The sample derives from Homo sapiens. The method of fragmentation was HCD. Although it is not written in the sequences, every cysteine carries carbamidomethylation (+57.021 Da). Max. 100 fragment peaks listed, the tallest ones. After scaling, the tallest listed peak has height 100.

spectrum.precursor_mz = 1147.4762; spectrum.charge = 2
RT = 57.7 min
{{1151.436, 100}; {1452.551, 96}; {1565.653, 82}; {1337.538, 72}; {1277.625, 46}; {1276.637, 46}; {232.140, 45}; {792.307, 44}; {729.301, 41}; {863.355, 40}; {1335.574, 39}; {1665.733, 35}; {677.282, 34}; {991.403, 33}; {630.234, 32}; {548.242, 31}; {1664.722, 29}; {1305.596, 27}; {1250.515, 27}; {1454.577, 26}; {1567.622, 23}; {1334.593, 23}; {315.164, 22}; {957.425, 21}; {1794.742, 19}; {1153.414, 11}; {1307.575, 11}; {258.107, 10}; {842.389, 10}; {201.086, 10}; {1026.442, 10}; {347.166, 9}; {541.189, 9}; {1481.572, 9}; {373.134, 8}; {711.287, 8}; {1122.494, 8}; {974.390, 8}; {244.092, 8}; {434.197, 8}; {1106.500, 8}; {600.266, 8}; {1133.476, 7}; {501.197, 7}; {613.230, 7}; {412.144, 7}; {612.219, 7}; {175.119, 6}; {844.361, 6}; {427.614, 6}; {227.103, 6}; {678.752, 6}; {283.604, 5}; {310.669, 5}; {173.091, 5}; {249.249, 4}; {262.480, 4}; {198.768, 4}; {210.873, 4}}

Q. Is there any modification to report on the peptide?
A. No modifications to list.

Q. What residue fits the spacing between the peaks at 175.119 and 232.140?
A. The spacing of 57.021 matches glycine (G), whose residue mass is 57.021.

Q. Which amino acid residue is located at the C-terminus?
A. Arginine, i.e. R.

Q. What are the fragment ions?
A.
| m/z | ion |
|---|---|
| 175.119 | y1 +R |
| 232.140 | y2 +G |
| 347.166 | y3 +D |
| 434.197 | y4 +S |
| 548.242 | y5 +N |
| 677.282 | y6 +E |
| 792.307 | y7 +D |
| 863.355 | y8 +A |
| 991.403 | y9 +Q |
| 1151.436 | y10 +C |
| 1250.515 | y11 +V |
| 1337.538 | y12 +S |
| 1452.551 | y13 +D |
| 1565.653 | y14 +L |
| 1664.722 | y15 +V |
| 201.086 | b2 +AE |
| 258.107 | b3 +G |
| 373.134 | b4 +D |
| 501.197 | b5 +Q |
| 630.234 | b6 +E |
| 729.301 | b7 +V |
| 842.389 | b8 +L |
| 957.425 | b9 +D |
| 974.390 | y9-NH3 |
| 612.219 | b6-H2O |
| 711.287 | b7-H2O |
| 1026.442 | b10-H2O |
| 173.091 | a2 |
| 244.092 | int DQ |
| 1665.733 | y15 isotope |

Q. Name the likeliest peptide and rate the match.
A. AEGDQEVLDSVCQADENSDGR 99%

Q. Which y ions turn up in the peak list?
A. y1, y2, y3, y4, y5, y6, y7, y8, y9, y10, y11, y12, y13, y14 and y15.

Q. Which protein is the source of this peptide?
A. M-phase phosphoprotein 8 (MPHOSPH8, Q99549), residues 508 to 528.